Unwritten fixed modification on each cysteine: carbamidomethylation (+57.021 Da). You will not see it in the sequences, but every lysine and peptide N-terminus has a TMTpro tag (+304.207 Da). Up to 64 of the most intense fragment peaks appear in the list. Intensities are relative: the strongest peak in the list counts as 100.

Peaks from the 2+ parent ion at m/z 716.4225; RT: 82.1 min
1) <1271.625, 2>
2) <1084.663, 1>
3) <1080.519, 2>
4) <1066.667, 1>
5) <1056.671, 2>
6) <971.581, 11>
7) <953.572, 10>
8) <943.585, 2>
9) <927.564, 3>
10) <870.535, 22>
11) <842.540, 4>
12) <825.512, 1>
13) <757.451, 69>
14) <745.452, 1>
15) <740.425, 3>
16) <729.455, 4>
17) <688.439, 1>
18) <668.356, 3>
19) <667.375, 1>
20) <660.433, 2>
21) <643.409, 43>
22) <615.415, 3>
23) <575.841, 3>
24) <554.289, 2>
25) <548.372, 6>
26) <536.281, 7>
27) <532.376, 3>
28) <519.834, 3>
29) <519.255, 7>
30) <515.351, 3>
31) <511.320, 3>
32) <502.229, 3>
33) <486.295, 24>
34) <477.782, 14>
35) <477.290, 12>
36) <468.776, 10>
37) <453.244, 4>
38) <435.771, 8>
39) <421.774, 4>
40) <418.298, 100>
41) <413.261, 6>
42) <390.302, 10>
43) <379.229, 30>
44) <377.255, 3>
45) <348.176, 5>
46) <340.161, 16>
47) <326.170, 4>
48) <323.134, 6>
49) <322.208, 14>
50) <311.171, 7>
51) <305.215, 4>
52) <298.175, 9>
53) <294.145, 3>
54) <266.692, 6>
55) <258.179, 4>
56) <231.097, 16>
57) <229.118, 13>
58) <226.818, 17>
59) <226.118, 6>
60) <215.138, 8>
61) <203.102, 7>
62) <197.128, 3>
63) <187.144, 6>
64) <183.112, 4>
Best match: LPQNITLTEV, 99%
Modifications: only the fixed ones
Elemental formula: C58[13C]7H111N13[15N]2O20
Mass error: -0.1 ppm
Share of listed intensity explained: 62%
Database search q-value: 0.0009
Measured neutral mass: 1430.830 Da
Peaks accounted for: 187.144 [IT-CO internal], 197.128 [IT-H2O internal], 203.102 [TE-CO internal], 215.138 [IT internal], 226.118 [PQ internal], 229.118 [y2-H2O], 231.097 [TE internal], 305.215 [cleaved tag], 340.161 [PQN internal], 348.176 [y3], 390.302 [a1], 418.298 [b1], 453.244 [PQNI internal], 515.351 [b2], 554.289 [PQNIT internal], 615.415 [a3], 643.409 [b3], 667.375 [PQNITL internal], 729.455 [a4], 740.425 [b4-NH3], 757.451 [b4], 842.540 [a5], 870.535 [b5], 943.585 [a6], 953.572 [b6-H2O], 971.581 [b6], 1056.671 [a7], 1084.663 [b7]

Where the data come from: Digestion: trypsin. The peptides were measured on Orbitrap Fusion Lumos.